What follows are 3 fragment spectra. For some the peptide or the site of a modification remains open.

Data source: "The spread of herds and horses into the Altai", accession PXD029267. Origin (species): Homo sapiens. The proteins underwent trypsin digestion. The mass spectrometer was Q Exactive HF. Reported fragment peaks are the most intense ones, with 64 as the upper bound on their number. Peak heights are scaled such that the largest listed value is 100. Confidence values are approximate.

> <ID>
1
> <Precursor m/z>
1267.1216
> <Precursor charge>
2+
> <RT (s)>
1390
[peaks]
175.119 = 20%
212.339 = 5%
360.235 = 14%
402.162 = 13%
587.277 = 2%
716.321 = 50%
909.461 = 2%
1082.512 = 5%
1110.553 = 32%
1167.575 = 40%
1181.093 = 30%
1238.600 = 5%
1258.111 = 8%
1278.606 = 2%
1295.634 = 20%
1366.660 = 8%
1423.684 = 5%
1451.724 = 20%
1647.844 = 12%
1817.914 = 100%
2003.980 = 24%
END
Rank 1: GDTGAKGEP(+15.99)GPVGVQGPP(+15.99)GPAGEEGKR
Conf.: 0.35
Measured neutral mass: 2532.229 Da
Annotated peaks: 175.119 y1 | 360.235 y3 | 402.162 b5 | 587.277 b7 | 716.321 b8 | 909.461 y19(2+) | 1082.512 b12 | 1110.553 y11 | 1167.575 y12 | 1181.093 y25(2+) | 1238.600 b14 | 1258.111 prec-18(2+) | 1278.606 y13-17 | 1295.634 y13 | 1366.660 b15 | 1423.684 b16 | 1451.724 y15 | 1647.844 y17 | 1817.914 y19 | 2003.980 y21

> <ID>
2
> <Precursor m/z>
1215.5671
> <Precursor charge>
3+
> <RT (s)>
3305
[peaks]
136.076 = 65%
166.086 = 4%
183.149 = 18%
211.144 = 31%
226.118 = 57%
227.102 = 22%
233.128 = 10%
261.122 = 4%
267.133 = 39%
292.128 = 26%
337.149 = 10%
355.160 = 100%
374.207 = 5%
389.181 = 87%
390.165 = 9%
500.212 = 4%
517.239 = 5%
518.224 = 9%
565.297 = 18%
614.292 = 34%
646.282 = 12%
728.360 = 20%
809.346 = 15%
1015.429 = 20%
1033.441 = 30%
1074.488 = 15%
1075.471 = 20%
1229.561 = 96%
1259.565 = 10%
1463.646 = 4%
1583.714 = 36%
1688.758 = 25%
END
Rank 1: FGYGYGPYQPVPEQPLYPQPYQ(+0.98)PQYQQYTF
Conf.: 0.20
Also possible: FGYGYGPYQPVPEQPLYPQPYQPQYQ(+0.98)QYTF, probability 0.20; FGYGYGPYQPVPEQPLYPQPYQPQ(+0.98)YQQYTF, probability 0.20; FGYGYGPYQPVPEQPLYPQPYQPQYQQ(+0.98)YTF, probability 0.20
Measured neutral mass: 3643.679 Da
Annotated peaks (top candidate): 136.076 imm Y | 166.086 y1 | 267.133 y2 | 337.149 internal-PEQ-18 | 355.160 internal-PEQ | 374.207 internal-PLY | 389.181 internal-PYQ | 390.165 internal-PYQ(+0.98) | 517.239 internal-PQYQ | 518.224 internal-QPYQ(+0.98) | 565.297 internal-PEQPL | 728.360 internal-PEQPLY | 1015.429 b9-18 | 1033.441 b9 | 1074.488 y8 | 1229.561 b11 | 1463.646 y11 | 1583.714 b14 | 1688.758 y13

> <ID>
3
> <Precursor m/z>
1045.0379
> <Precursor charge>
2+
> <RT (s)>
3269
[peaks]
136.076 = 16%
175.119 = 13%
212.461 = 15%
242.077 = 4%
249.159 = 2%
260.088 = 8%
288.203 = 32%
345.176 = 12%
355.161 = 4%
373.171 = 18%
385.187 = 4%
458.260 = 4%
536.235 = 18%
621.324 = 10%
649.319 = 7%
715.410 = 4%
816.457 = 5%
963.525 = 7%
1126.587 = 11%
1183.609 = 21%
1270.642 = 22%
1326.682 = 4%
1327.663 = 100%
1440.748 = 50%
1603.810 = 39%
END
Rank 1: IDSGLYLGSGYFTAIQN(+0.98)LR
Conf.: 0.85
Also possible: IDSGLYLGSGYFTAIQ(+0.98)NLR, probability 0.10
Measured neutral mass: 2088.061 Da
Order not shown by the fragments: I1-G4, A14-N17
Annotated peaks (top candidate): 136.076 imm Y | 175.119 y1 | 242.077 internal-DSG-18 | 260.088 internal-DSG | 288.203 y2 | 345.176 a4 | 355.161 b4-18 | 373.171 b4 | 621.324 a6 | 649.319 b6 | 715.410 y6 | 816.457 y7 | 963.525 y8 | 1126.587 y9 | 1183.609 y10 | 1270.642 y11 | 1327.663 y12 | 1440.748 y13 | 1603.810 y14